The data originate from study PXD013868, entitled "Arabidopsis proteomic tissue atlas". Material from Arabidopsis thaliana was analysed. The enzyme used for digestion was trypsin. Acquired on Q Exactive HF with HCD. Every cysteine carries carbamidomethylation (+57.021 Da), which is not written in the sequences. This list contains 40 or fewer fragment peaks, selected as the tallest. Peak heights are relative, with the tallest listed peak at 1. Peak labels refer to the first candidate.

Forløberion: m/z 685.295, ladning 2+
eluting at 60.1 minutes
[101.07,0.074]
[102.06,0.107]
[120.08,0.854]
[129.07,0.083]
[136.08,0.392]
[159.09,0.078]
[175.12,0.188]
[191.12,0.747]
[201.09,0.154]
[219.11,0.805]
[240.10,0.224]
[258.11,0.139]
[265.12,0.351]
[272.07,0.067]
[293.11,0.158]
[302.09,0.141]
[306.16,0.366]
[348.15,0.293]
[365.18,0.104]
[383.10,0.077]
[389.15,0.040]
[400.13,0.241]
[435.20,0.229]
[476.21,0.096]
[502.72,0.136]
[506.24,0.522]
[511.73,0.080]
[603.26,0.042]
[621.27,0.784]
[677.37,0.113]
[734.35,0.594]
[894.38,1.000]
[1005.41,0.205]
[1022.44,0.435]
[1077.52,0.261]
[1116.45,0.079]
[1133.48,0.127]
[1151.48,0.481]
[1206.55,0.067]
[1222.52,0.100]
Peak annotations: y1 +R at 175.12, y2 +M at 306.16, y3 +E at 435.20, y4 +A at 506.24, y5 +D at 621.27, y6 +L at 734.35, y7 +C at 894.38, y8 +Q at 1022.44, y8 2+ at 511.73, y9 +E at 1151.48, y10 +A at 1222.52, b2 +FA at 219.11, b3 +E at 348.15, b4 +Q at 476.21, y5-H2O at 603.26, y8-NH3 at 1005.41, y8-H2O 2+ at 502.72, y9-H2O at 1133.48, a2 at 191.12, int. AE at 201.09, int. EQ-H2O at 240.10, int. EQ at 258.11, int. CLD at 389.15, Imm-Q at 101.07, Imm-E at 102.06, Imm-F at 120.08
ID: FAEQCLDAEMR, probability 99%
Mods: only the fixed ones
Molecular formula: C56H88N16O20S2
Monoisotopic mass: 1368.5802 Da
Bonds covered: 10 of 10
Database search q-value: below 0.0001